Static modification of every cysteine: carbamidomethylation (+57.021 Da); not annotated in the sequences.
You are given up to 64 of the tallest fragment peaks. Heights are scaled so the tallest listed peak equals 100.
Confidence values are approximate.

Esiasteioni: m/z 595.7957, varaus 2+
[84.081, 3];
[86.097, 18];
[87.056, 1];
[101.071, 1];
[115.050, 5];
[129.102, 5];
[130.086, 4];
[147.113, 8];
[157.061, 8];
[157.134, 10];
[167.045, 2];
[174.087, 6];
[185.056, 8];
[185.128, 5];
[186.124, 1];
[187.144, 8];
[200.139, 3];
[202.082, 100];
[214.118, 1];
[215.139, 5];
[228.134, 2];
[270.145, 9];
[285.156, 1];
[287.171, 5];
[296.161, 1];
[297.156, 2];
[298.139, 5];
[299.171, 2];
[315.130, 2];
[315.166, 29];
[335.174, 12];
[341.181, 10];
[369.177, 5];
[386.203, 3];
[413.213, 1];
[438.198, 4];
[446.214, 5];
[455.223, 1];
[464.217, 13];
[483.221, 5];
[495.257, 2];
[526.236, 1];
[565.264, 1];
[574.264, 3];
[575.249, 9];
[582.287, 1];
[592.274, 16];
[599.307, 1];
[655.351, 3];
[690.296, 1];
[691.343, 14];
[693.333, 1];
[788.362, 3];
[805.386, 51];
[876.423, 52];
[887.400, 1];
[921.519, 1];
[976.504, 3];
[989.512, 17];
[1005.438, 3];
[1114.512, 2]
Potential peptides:
  SNLANVQEGMK: 0.99
PTMs: none | Monoisotopic mass: 1189.5761 Da | Bond coverage: 8 of 10 | Taxon: Nezara viridula | Neutral mass: 1189.577 Da | Order not shown by the fragments: S1-N2, G9-M10
Ion assignments:
- imm. K-NH3, 84.08
- imm. L/I, 86.10
- imm. N, 87.06
- imm. Q, 101.07
- y1-H2O, 129.10
- y1-NH3, 130.09
- y1, 147.11
- int LA-CO, 157.13
- a2, 174.09
- b2-NH3, 185.06
- int LA, 185.13
- int NV-CO, 186.12
- int NL-CO, 200.14
- b2, 202.08
- int NV, 214.12
- int NL, 228.13
- int ANV, 285.16
- a3, 287.17
- b3-H2O, 297.16
- b3-NH3, 298.14
- int NLA, 299.17
- int QEG, 315.13
- b3, 315.17
- y3, 335.17
- b4-NH3, 369.18
- b4, 386.20
- int NLAN, 413.21
- y4, 464.22
- b5-NH3, 483.22
- y9^2, 495.26
- y5-H2O, 574.26
- y5-NH3, 575.25
- b6-NH3, 582.29
- y5, 592.27
- y6, 691.34
- y7-NH3, 788.36
- y7, 805.39
- y8, 876.42
- y9, 989.51

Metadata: Derived from Nezara viridula. Experimental condition: material: salivary glands; sex and stage: mature female; extract: soluble protein extract, trypsin digest. Peptides were produced with trypsin as the protease. The measurements were made on Q Exactive Plus.